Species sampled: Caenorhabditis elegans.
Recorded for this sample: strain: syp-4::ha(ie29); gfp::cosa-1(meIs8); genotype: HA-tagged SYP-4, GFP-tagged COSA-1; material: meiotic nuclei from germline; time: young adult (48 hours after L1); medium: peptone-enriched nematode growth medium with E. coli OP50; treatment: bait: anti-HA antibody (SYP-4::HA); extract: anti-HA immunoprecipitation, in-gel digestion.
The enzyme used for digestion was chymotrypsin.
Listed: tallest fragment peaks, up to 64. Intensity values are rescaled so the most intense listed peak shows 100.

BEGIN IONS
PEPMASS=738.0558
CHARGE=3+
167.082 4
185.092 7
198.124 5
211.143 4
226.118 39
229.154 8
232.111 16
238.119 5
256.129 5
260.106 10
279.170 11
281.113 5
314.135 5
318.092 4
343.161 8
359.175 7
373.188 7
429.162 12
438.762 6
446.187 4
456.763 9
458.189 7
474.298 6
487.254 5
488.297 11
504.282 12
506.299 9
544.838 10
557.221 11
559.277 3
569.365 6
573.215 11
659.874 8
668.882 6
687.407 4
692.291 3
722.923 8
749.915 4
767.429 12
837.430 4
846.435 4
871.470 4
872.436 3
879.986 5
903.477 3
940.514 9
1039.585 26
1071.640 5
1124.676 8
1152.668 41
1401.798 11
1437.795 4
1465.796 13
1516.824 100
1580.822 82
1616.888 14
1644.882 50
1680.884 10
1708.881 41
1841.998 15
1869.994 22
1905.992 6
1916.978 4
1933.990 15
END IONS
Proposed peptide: RRGNIM[+15.9949]PVVLPSEDQPQFL [very high, 99%]
PTMs: oxidation on M6
Formula: C97H158N28O29S
Explained intensity: 65%
Bonds covered: 9 of 18
From protein: DNA-directed RNA polymerase III subunit RPC4 (CELE_F26E4.4, P90847)
Organism: Caenorhabditis elegans
Ions assigned:
* 279.170 = y2+
* 314.135 = internal PSE
* 373.188 = internal PQF
* 429.162 = internal PSED
* 487.254 = y4-NH3+
* 504.282 = y4+
* 557.221 = internal PSEDQ
* 659.874 = b12-H2O++
* 668.882 = b12++
* 846.435 = b15-NH3++
* 903.477 = b16++
* 940.514 = b8+
* 1039.585 = b9+
* 1124.676 = a10+
* 1152.668 = b10+
* 1401.798 = b13-CH4SO+
* 1437.795 = a13+
* 1465.796 = b13+
* 1516.824 = b14-CH4SO+
* 1580.822 = b14+
* 1644.882 = b15-CH4SO+
* 1680.884 = a15+
* 1708.881 = b15+
* 1869.994 = b17-CH4SO+
* 1905.992 = a17+
* 1916.978 = b17-NH3+
* 1933.990 = b17+